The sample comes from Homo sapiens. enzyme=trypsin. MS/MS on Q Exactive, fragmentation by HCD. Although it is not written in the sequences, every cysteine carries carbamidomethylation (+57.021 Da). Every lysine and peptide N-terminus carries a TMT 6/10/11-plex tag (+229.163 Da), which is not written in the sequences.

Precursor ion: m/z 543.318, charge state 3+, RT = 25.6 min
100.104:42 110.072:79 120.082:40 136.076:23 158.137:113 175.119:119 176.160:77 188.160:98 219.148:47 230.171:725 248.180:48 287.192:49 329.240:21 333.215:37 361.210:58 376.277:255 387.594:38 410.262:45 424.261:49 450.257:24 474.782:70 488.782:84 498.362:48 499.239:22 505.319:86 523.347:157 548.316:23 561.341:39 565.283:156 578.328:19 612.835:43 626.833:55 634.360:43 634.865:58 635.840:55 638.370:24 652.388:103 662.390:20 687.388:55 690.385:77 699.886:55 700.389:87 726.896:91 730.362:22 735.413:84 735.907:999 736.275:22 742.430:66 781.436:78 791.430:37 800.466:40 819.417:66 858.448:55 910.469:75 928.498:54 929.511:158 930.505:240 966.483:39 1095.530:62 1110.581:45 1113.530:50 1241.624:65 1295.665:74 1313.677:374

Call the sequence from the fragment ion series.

Precursor m/z 543.318, charge 3+, neutral mass 1626.932 Da.

y ladder, read from the C-terminal end, beginning with water plus a proton (19.018):
y1 376.277: +357.259 = K(+229.16)
y2 505.319: +129.042 = E
y3 652.388: +147.069 = F
y4 781.436: +129.048 = E
y5 910.469: +129.033 = E
Gap from the last y ion to MH+: 717.47 = a gap that could be K(+229.16) + M, after taking off the terminal +229.16

From these steps alone: [717.47 Da]EEFEK.

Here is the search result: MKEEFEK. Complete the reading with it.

717.47: (+229.16)-MK(+229.16), 717.461 by calculation
Peptide mass: 1626.926 Da (calculated).

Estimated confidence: 0.99
Marked peaks:
m/z 120.082: F immonium
m/z 230.171: whole tag
m/z 333.215: a1
m/z 361.210: b1
m/z 376.277: y1
m/z 424.261: b3^2
m/z 488.782: b4^2
m/z 505.319: y2
m/z 626.833: b6^2
m/z 634.360: y6^2
m/z 634.865: y6^2+i
m/z 652.388: y3
m/z 781.436: y4
m/z 910.469: y5